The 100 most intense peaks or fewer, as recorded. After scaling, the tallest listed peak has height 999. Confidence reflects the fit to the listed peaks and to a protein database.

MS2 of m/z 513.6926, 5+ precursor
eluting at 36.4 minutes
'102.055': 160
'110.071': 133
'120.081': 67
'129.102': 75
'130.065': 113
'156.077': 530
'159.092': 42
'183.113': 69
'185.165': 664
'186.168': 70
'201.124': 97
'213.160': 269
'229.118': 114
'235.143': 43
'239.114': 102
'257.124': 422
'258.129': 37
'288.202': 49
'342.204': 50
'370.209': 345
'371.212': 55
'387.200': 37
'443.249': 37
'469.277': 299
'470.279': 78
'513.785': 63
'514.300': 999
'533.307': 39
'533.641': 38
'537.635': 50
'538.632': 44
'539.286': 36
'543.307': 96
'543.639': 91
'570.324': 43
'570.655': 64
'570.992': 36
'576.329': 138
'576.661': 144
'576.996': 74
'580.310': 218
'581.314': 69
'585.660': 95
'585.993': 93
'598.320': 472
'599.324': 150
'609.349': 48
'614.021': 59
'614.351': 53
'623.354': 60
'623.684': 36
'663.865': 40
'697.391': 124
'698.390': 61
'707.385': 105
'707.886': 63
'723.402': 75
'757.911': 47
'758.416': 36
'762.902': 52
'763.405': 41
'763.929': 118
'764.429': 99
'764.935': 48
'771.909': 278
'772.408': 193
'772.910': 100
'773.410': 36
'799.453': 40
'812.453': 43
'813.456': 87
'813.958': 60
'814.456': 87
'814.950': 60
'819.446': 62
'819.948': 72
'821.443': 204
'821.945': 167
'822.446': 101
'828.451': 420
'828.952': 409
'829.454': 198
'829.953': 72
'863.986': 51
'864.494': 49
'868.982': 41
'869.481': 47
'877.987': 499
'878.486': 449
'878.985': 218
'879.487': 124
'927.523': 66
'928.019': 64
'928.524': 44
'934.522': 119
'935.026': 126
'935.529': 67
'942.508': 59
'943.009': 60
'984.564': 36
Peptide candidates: unknown
Neutral mass: 2563.427 Da

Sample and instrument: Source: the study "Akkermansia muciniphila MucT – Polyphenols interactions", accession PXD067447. Origin (species): Akkermansia muciniphila ATCC BAA-835. Experimental condition: strain: MucT (ATCC BAA-835); material: cells; medium: basal medium; treatment: vehicle control; time: 12 h. enzyme=trypsin. Spectra were recorded on Orbitrap Exploris 480 using HCD fragmentation.